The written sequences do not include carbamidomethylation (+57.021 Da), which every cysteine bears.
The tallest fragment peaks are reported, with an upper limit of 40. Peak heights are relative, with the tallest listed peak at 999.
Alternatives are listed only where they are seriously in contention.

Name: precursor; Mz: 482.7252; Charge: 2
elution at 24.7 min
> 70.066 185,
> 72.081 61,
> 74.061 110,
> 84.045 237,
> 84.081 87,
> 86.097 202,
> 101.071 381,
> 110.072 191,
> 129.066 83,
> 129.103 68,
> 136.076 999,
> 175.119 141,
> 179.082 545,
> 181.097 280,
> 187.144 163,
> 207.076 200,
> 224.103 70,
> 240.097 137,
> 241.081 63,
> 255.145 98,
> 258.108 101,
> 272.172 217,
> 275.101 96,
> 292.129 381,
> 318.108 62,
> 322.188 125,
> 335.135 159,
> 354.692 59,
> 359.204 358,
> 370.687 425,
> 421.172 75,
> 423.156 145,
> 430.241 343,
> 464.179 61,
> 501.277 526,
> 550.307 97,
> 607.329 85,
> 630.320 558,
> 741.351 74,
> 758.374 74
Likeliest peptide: [Carbamyl]-YQEAASPR - fairly confident
PTMs: carbamylation on the N-terminus | Monoisotopic mass: 963.4410 Da | Share of listed intensity explained: 71% | Stretches of unproven order: none
Annotation: immonium P (70.066); immonium E-H2O (84.045); immonium Q (101.071); immonium Y (136.076); y1 (175.119); a1 (179.082); b1 (207.076); internal QE-H2O (240.097); y2-NH3 (255.145); internal QE (258.108); y2 (272.172); b2-NH3 (318.108); b2 (335.135); y3 (359.204); y7-H2O^2+ (370.687); y4 (430.241); b3 (464.179); y5 (501.277); y6 (630.320); y7-NH3 (741.351); y7 (758.374)

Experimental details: Sample: Homo sapiens. The sample was digested using trypsin. Dissociation method: HCD.